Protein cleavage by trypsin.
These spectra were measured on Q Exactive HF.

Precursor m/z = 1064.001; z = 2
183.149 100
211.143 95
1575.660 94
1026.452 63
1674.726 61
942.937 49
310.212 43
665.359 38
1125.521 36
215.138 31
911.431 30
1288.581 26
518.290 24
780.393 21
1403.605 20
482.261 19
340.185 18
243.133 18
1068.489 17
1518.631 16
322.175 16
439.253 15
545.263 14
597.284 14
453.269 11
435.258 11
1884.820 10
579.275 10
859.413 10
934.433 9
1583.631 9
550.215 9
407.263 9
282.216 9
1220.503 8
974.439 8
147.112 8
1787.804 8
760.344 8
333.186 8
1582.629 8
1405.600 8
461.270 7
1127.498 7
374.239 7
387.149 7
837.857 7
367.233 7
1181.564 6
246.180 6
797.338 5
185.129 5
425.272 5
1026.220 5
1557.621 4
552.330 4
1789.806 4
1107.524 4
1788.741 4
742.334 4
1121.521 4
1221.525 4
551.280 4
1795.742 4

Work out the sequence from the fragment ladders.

Precursor m/z 1064.001 at 2+ works out to 2125.987 Da neutral mass.

Reading the y ions from the C-terminus, with water plus a proton (19.018) as the start:
y1 147.112: +128.094 = K
y2 246.180: +99.068 = V
y 374.239: +128.059 = possibly Q, or A + G (order not shown)
y 461.270: +87.031 = S
y 518.290: +57.020 = G
y 665.359: +147.069 = F
y 780.393: +115.034 = D
y 911.431: +131.038 = M
y 1026.452: +115.021 = D
y 1125.521: +99.069 = V
y 1288.581: +163.060 = Y
y 1403.605: +115.024 = D
y 1518.631: +115.026 = D
y 1575.660: +57.029 = G
y 1674.726: +99.066 = V
y 1787.804: +113.078 = L/I
MH+ - last y ion: 339.19 = a gap, not read here

b ladder as read from the N-terminus, with a proton (1.007) as the base:
b2 243.133: +242.126 = possibly E + L/I, or K + N (order not shown)
b3 340.185: +97.052 = P
b4 453.269: +113.084 = L/I

The steps fix [242.126]PLVGDDYVDMDFGS[128.059]VK, where a mass stands for residues that they leave open. Leu and Ile weigh the same, so both are written L.

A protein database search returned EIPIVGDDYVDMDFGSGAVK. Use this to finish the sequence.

242.126 = EI (calculated 242.127)
128.059 = GA (calculated 128.059)
Peptide mass: 2125.988 Da (calculated).

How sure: high, 99%
What each peak is: y1 (147.112), internal IP-CO (183.149), internal IP (211.143), a2 (215.138), b2 (243.133), y2 (246.180), internal PIV (310.212), b3-H2O (322.175), b3 (340.185), internal PIVG (367.233), y4 (374.239), internal VGDD (387.149), a4 (425.272), b4-H2O (435.258), b4 (453.269), y5 (461.270), internal PIVGD (482.261), y6 (518.290), internal PIVGDD (597.284), y7 (665.359), y8 (780.393), y9 (911.431), y18^2 (942.937), y10 (1026.452), y11 (1125.521), y12 (1288.581), y13 (1403.605), y14 (1518.631), y15 (1575.660), y16 (1674.726), y17 (1787.804)